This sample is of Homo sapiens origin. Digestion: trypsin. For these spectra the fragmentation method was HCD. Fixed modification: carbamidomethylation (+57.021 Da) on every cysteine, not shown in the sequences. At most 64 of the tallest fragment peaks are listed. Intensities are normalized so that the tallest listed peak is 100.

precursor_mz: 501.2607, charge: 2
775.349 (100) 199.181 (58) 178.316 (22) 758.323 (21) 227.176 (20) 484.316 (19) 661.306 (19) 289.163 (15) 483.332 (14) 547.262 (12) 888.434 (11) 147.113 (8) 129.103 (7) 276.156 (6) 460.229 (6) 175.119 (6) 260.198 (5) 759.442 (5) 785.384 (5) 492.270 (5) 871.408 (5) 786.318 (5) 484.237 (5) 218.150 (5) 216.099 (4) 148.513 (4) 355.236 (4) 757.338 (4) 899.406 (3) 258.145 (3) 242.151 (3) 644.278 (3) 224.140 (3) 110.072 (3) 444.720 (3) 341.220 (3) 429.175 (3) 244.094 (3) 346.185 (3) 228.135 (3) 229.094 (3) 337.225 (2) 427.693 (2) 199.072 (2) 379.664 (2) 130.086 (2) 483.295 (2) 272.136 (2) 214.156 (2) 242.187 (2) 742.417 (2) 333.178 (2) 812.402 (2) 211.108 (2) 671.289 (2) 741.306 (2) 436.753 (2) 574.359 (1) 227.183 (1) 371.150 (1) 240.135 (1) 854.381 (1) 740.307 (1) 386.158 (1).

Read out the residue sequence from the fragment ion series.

Precursor at m/z 501.2607 and 2+, hence neutral mass 1000.507 Da.

Starting from water plus a proton (19.018), the y series reads from the C-terminus:
y1 175.119: +156.101 = R
y2 289.163: +114.044 = N
y3 346.185: +57.022 = G
y4 460.229: +114.044 = N
y5 547.262: +87.033 = S
y6 661.306: +114.044 = N
y7 775.349: +114.043 = N
y8 888.434: +113.085 = L/I
Subtract the last y ion from the whole peptide (MH+): 113.08 = L/I

b-ion ladder, read starting at the N-terminus, from a single proton (1.007):
b2 227.176: +226.169 = perhaps L/I + L/I
b3 341.220: +114.044 = N

This spectrum was matched to IINNSNGNR, which has a computed mass of 1000.505 Da. Telling L from I takes more than these masses.

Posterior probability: 99%
Peak identities:
y7: 775.349
a2: 199.181
y7-NH3: 758.323
b2: 227.176
y6: 661.306
y2: 289.163
y5: 547.262
y8: 888.434
y4: 460.229
y1: 175.119
y8-NH3: 871.408
y7-H2O: 757.338
y6-NH3: 644.278
y8^2+: 444.720
b3: 341.220
y3: 346.185
internal IN: 228.135
internal NN: 229.094
y7-NH3^2+: 379.664
y2-NH3: 272.136